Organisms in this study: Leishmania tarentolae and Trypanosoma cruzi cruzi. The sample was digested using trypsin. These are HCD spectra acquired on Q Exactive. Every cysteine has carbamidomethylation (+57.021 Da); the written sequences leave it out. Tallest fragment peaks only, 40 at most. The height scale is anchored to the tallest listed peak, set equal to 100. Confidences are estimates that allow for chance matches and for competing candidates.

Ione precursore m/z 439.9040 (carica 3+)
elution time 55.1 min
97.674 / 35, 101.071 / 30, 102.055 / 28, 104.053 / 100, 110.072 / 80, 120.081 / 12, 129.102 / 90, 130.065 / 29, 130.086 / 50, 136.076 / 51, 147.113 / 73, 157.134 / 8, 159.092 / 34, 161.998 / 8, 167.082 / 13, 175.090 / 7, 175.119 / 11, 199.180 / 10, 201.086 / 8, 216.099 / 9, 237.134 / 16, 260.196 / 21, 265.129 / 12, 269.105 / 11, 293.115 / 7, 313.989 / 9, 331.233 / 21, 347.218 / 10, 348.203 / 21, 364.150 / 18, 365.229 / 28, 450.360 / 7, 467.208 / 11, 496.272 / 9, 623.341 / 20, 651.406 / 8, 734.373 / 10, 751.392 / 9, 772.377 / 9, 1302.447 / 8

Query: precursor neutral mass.
1316.690 Da = 3 × (m/z − 1.00728).

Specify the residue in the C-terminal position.
Lysine, symbol K.

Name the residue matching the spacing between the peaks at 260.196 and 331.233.
Gap of 71.037 observed, consistent with residue mass 71.037 for alanine (A).

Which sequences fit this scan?
KVHMAQYEALK 0.99

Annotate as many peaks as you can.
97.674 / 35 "?", 101.071 / 30 "immonium Q", 102.055 / 28 "immonium E", 104.053 / 100 "immonium M", 110.072 / 80 "immonium H", 120.081 / 12 "?", 129.102 / 90 "y1-H2O", 130.065 / 29 "?", 130.086 / 50 "y1-NH3", 136.076 / 51 "immonium Y", 147.113 / 73 "y1", 157.134 / 8 "?", 159.092 / 34 "?", 161.998 / 8 "?", 167.082 / 13 "?", 175.090 / 7 "?", 175.119 / 11 "?", 199.180 / 10 "?", 201.086 / 8 "internal EA", 216.099 / 9 "?", 237.134 / 16 "internal VH", 260.196 / 21 "y2", 265.129 / 12 "?", 269.105 / 11 "internal HM", 293.115 / 7 "internal YE", 313.989 / 9 "?", 331.233 / 21 "y3", 347.218 / 10 "b3-H2O", 348.203 / 21 "b3-NH3", 364.150 / 18 "internal YEA", 365.229 / 28 "b3", 450.360 / 7 "?", 467.208 / 11 "?", 496.272 / 9 "b4", 623.341 / 20 "y5", 651.406 / 8 "?", 734.373 / 10 "y6-NH3", 751.392 / 9 "y6", 772.377 / 9 "?", 1302.447 / 8 "?"

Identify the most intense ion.
m/z 104.053 is due to immonium M, that is, the immonium ion of methionine.

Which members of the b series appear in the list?
b3 and b4.